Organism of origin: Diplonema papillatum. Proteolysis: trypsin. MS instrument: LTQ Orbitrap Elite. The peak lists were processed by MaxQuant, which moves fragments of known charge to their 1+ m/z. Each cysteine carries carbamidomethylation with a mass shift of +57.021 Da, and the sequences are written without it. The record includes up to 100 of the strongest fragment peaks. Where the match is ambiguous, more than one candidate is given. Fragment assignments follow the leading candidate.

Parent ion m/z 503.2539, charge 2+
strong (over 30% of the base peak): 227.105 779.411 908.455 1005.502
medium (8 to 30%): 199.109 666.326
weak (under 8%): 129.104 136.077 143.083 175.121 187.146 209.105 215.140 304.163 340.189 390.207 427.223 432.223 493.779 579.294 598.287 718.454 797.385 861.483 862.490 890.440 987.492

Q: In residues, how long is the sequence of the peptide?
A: It contains 8 residues.

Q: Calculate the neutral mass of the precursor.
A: With 1.00728 as the proton mass, (m/z − 1.00728) × 2 = 1004.493 Da.

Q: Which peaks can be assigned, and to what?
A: 175.12 = y1 +R | 304.16 = y2 +E | 432.22 = y3 +Q | 579.29 = y4 +F | 666.33 = y5 +S | 779.41 = y6 +L | 390.21 = y6++ | 908.46 = y7 +E | 227.11 = b2 +PE | 340.19 = b3 +L | 427.22 = b4 +S | 890.44 = y7-H2O | 199.11 = a2 | 1005.50 = precursor

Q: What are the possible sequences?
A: PELSFQER
Certainty: firm, 99%
Alternative assignments: nothing close

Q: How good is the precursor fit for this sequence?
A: Error +0.5 ppm vs. calculated m/z 503.2536.